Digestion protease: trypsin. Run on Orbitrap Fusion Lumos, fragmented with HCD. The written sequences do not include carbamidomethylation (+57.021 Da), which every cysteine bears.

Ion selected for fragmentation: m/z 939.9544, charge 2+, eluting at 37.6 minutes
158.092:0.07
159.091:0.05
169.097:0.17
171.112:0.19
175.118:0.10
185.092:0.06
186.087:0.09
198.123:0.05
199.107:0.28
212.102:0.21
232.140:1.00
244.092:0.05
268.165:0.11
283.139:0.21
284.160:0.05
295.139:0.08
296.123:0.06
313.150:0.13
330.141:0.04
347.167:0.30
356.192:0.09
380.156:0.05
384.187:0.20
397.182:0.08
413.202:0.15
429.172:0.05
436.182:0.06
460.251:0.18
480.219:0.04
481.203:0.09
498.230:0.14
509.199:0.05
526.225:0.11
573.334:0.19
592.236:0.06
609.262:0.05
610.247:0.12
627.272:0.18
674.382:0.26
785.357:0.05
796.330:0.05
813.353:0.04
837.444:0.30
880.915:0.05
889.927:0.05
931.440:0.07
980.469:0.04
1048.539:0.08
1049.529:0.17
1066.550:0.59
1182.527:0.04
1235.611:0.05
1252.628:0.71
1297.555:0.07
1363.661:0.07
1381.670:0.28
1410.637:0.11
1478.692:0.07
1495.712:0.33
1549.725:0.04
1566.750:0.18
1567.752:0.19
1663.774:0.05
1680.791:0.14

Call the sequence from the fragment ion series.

The precursor appears at m/z 939.9544 with charge 2+; its neutral mass is 1877.894 Da.

Stepping through the y ions from the C-terminus, beginning from water plus a proton (19.018):
y1 175.118: +156.100 = R
y2 232.140: +57.022 = G
y3 347.167: +115.027 = D
y4 460.251: +113.084 = L/I
y5 573.334: +113.083 = L/I
y6 674.382: +101.048 = T
y7 837.444: +163.062 = Y
y9 1066.550: +229.106 = maybe Q + T; order not shown
y10 1252.628: +186.078 = W
y11 1381.670: +129.042 = E
y12 1495.712: +114.042 = N
y13 1566.750: +71.038 = A
y14 1680.791: +114.041 = N
Subtracting the last y ion from MH+: 198.11 = maybe P + T; order not shown

The b ions, taken from the N-terminus, build up from a proton (1.007):
b2 199.107: +198.100 = maybe P + T; order not shown
b3 313.150: +114.043 = N
b4 384.187: +71.037 = A
b5 498.230: +114.043 = N
b6 627.272: +129.042 = E
b7 813.353: +186.081 = W

Reading, N- to C-terminus: [gap 198.100]NANEW[gap 229.106]YTLLDGR (unresolved stretches are given as masses). Any L could be I.

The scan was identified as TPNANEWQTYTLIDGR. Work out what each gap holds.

The gap of 198.100 is TP, calculated 198.100.
The gap of 229.106 is QT, calculated 229.106.
The peptide's calculated mass is 1877.891 Da.

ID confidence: 99%
Peak annotations: y2 = 232.140; y10 = 1252.628; y9 = 1066.550; y12 = 1495.712; y3 = 347.167; y7 = 837.444; y11 = 1381.670; b2 = 199.107; y6 = 674.382; int. PN = 212.102; int. PNA = 283.139; b4 = 384.187; a2 = 171.112; y13 13C = 1567.752; y5 = 573.334; y13 = 1566.750; b6 = 627.272; y4 = 460.251; y9-NH3 = 1049.529; b5 = 498.230; y14 = 1680.791; b3 = 313.150; b6-NH3 = 610.247; int. PNANE = 526.225; y1 = 175.118; b5-NH3 = 481.203; a4 = 356.192; int. NA = 186.087; int. PNAN = 397.182; b3-H2O = 295.139; y9-H2O = 1048.539; precursor-NH3^2 = 931.440; y12-NH3 = 1478.692; y11-H2O = 1363.661; y1-NH3 = 158.092; b3-NH3 = 296.123; b7-NH3 = 796.330; int. NE = 244.092; y15-NH3^2 = 880.915; imm. W = 159.091; b6-H2O = 609.262; y14-NH3 = 1663.774; int. NANE = 429.172; y10-NH3 = 1235.611; a7 = 785.357; b7 = 813.353; y13-NH3 = 1549.725; b5-H2O = 480.219; y3-NH3 = 330.141